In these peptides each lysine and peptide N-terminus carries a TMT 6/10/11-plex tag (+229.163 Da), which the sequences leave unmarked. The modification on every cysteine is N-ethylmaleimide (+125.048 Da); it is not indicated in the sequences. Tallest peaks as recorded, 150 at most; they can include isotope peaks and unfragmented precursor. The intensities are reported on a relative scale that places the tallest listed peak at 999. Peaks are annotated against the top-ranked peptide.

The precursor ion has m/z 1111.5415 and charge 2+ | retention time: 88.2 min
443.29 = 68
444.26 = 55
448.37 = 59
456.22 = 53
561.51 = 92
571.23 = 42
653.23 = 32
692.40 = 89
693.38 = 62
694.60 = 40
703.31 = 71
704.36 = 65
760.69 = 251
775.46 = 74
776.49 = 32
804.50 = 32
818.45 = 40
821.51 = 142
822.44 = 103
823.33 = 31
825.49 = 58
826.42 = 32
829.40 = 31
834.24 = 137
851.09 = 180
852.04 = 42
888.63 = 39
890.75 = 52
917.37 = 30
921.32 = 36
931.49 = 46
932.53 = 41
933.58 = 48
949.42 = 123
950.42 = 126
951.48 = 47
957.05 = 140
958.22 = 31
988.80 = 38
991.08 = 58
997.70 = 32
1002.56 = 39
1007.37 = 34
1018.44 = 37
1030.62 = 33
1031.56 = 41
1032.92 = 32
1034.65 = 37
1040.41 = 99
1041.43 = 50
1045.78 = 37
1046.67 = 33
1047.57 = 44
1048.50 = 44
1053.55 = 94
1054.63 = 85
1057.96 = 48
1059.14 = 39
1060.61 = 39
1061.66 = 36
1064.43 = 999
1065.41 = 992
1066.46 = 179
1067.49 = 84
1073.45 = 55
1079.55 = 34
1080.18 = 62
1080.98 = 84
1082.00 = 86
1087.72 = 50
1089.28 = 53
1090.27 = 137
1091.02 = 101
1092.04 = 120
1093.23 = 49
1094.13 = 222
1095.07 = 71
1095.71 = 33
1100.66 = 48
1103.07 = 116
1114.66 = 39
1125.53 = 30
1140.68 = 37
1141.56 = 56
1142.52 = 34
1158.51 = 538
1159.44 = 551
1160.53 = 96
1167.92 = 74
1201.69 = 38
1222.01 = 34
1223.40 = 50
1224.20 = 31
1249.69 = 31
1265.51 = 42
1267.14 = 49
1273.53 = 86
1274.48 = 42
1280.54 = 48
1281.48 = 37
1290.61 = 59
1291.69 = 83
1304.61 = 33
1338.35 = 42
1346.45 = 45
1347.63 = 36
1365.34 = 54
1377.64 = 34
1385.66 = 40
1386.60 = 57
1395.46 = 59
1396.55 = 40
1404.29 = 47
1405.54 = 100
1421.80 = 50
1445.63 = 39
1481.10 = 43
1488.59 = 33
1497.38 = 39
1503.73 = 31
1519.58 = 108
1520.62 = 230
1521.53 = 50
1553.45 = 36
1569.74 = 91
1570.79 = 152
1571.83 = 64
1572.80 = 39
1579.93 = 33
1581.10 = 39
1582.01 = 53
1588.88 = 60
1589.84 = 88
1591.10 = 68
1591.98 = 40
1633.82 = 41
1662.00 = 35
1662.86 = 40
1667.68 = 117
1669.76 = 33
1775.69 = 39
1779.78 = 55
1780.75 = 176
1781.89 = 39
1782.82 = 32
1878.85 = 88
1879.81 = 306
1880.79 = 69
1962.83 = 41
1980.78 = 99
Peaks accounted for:
mz,ion
443.29,y(4)
692.40,b(4)
703.31,y(6)
818.45,y(7)
821.51,b(5)
931.49,b(6)-H2O
949.42,b(6)
1064.43,b(7)
1158.51,y(10)
1273.53,y(11)
1274.48,y(11) 13C
1290.61,b(9)
1386.60,b(10)-H2O
1519.58,b(11)
1779.78,b(13)
1878.85,b(14)
1962.83,b(15)-NH3
Best hit: AFLMEQDPENDFLVTSH
P(correct): 0.99
Competing matches: -
Molecular formula: C96[13C]4H149N22[15N]O32S
Explained intensity: 21%
Bonds covered: 9 of 16
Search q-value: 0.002
Termini: one end was not made by the enzyme
Residues the ladder does not order: A1-M4, P8-E9, F12-L13, T15-H17

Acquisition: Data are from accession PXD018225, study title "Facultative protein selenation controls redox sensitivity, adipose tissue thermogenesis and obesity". Sample: Mus musculus. Digestion enzyme: trypsin. The measurements used LTQ Orbitrap Velos as the mass spectrometer and CID for fragmentation. Fragments were measured at unit resolution, so match them within 0.5 m/z.